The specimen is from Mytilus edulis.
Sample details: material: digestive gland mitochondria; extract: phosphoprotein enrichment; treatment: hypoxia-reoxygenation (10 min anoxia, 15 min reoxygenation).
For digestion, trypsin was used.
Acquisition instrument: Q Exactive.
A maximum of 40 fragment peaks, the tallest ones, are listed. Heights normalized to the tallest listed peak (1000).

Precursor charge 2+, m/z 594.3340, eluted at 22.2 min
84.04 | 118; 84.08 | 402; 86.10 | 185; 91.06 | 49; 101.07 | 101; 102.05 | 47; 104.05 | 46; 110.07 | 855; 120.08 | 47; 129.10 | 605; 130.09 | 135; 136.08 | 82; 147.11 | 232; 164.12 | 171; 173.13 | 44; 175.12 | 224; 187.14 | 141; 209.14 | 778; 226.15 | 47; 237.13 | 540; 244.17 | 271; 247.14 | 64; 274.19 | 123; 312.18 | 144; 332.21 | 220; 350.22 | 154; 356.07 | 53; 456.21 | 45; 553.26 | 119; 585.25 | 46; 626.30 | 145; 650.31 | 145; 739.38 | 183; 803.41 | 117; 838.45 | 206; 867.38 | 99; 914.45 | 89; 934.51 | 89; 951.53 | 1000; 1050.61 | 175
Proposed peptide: HVLVIGQEHR - near certain, 99%
PTMs: none
Molecular formula: C52H86N18O14
Monoisotopic mass: 1186.6571 Da
Error: -3.1 ppm
Bond coverage: 7 of 9
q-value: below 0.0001
From protein: Haloacid dehalogenase-like hydrolase domain-containing 5 (MEDL_65606, A0A8S3VKH6)
Neutral mass: 1186.653 Da
Residues whose order the peaks leave open: G6-E8
Peak assignments:
mz,ion
84.04,imm(E-18)
86.10,imm(L/I)
101.07,imm(Q)
102.05,imm(E)
110.07,imm(H)
175.12,y1
209.14,a2
237.13,b2
312.18,y2
332.21,b3-18
350.22,b3
626.30,y5
739.38,y6
838.45,y7
934.51,y8-17
951.53,y8
1050.61,y9